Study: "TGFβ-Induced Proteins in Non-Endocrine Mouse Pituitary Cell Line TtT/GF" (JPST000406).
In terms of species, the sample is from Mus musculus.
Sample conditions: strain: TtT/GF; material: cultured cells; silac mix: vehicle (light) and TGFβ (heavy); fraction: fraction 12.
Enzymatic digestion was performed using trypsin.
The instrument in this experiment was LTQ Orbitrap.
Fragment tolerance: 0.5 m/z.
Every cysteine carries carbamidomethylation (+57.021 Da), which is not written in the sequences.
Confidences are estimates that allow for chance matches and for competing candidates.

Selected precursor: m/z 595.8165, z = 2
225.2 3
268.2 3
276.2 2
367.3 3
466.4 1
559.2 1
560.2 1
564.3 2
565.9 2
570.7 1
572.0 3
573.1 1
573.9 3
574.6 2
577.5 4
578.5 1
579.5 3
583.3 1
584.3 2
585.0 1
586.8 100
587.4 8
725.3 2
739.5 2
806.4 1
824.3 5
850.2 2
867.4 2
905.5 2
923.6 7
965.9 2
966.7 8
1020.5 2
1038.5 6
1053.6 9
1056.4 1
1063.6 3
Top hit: HSVQCLVVDK(+6)
ID confidence: 0.99
Other contenders: -
Molecular formula: C44[13C]6H85N15O16S; Calculated monoisotopic mass: 1189.6221 Da; Share of listed intensity explained: 78%; Bond coverage: 8 of 9; Neutral mass: 1189.618 Da
Peak labels: y2 at 268.2, y3 at 367.3, y4 at 466.4, y5 at 579.5, y7 at 867.4, y8 at 966.7, y9 at 1053.6, b2 at 225.2, b6 at 725.3, b7 at 824.3, b8 at 923.6, b9 at 1038.5, b8-18 at 905.5, b9-18 at 1020.5, a5 at 584.3, precursor-18^2+ at 586.8